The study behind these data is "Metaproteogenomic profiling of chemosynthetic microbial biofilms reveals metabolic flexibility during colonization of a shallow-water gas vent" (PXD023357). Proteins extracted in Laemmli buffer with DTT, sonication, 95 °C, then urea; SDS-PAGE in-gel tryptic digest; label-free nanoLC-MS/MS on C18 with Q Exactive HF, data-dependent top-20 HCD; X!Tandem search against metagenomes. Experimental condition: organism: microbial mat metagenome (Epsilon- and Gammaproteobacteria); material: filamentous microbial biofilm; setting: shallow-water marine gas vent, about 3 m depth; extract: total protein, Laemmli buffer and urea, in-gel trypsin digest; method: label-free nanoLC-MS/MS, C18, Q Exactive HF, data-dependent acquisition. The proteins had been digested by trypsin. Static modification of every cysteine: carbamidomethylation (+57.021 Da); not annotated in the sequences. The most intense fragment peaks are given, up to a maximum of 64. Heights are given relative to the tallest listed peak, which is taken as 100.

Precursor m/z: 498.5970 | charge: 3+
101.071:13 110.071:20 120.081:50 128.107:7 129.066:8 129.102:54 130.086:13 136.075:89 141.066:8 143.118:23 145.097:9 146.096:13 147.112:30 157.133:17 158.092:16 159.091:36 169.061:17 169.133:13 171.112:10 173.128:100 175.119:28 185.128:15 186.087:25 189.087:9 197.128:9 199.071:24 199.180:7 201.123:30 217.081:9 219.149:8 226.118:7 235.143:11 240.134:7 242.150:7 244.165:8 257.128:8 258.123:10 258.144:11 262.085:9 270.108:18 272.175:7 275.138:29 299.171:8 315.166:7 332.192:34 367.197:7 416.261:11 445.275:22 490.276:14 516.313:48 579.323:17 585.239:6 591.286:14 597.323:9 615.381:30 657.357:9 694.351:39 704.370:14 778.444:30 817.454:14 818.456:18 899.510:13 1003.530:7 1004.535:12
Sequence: GQGVTCIYVAIGQK (0.99)
Intensity explained: 38%
Bonds covered: 7 of 13
Assigned peaks:
imm Q	101.071
y1-18	129.102
y1-17	130.086
imm Y	136.075
y1	147.112
a2	158.092
b2-17	169.061
b2	186.087
int. AIG	242.150
y2-17	258.144
int. IGQ	299.171
y3-17	315.166
y3	332.192
y4	445.275
y5	516.313
b6-18	585.239
y6	615.381
y7	778.444